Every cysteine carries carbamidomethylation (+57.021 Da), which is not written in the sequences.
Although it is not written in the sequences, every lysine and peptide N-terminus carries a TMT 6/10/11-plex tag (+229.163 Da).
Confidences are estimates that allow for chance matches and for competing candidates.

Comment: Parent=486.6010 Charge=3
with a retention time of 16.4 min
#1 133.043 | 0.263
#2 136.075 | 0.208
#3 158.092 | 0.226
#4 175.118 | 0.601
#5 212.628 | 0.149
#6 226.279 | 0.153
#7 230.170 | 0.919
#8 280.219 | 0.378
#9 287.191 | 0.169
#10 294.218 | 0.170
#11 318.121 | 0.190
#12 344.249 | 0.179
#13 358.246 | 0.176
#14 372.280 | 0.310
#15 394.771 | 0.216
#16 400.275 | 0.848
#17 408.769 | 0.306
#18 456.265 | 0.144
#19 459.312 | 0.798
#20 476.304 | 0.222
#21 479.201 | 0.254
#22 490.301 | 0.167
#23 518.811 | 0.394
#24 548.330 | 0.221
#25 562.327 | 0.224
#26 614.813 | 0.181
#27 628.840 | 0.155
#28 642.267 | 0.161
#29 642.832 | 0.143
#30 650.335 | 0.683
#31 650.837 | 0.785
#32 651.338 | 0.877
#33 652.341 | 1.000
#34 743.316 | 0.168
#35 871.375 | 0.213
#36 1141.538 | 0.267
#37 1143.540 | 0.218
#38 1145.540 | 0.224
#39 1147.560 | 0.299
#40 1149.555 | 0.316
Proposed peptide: KQTYGSCR
Confidence: high, 99%
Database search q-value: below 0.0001
Protein: Serine beta-lactamase-like protein LACTB, mitochondrial (LACTB, P83111)
Explained peaks: 133.04 -> immonium C(cam); 136.08 -> immonium Y; 158.09 -> y1-NH3; 175.12 -> y1; 230.17 -> tag ion; 294.22 -> b1(2+); 318.12 -> y2-NH3; 358.25 -> b2(2+); 408.77 -> b3(2+); 479.20 -> y4; 490.30 -> b4(2+); 518.81 -> b5(2+); 562.33 -> b6(2+); 642.27 -> y5; 743.32 -> y6; 871.38 -> y7

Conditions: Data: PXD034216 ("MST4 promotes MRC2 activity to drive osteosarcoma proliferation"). Organism: Homo sapiens. The sample: strain: SaOS-2; material: osteosarcoma cells; tmt mix: MST4 overexpression and empty vector control, three replicates each. The digest was prepared with trypsin. MS2 spectra: HCD, acquired on Orbitrap Fusion.